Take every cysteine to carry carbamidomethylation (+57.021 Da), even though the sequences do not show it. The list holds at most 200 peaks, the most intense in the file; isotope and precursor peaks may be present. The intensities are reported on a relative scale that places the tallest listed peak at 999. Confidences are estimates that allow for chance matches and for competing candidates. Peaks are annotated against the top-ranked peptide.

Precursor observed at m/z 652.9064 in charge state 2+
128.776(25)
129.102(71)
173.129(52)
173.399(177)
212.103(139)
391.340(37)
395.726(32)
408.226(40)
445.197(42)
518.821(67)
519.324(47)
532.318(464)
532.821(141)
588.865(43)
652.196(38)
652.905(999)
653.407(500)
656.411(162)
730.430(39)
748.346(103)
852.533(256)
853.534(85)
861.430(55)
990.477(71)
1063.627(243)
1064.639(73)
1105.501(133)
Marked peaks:
212.103: PN internal
408.226: PNPV internal
532.318: y10++
532.821: y10++ iso1
588.865: y11++
652.905: precursor++
653.407: precursor++ iso1
656.411: y6
852.533: y8
853.534: y8 iso1
1063.627: y10
1064.639: y10 iso1
Match: KLPNPVPGLLTR 0.90
Modified residues: none
Elemental formula: C60H105N17O15
Calculated monoisotopic mass: 1303.7976 Da
Backbone bonds with an ion: 4 of 11
Source protein: Hydroxymethylglutaryl-CoA lyase YngG (yngG2, A0A0D8FUS3)
Observed mass: 1303.798 Da
Order taken from the database: P3-N4, P5-V6, P7-R12

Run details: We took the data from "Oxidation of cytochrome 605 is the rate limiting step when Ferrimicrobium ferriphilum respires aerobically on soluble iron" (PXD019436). Species: Ferrimicrobium acidiphilum DSM 19497. Recorded for this sample: run type: fraction series; strain: DSM 19497; material: cells; fraction: basic reverse phase fraction 02. Digestion: trypsin. Note that the data were acquired on Orbitrap Fusion with HCD fragmentation.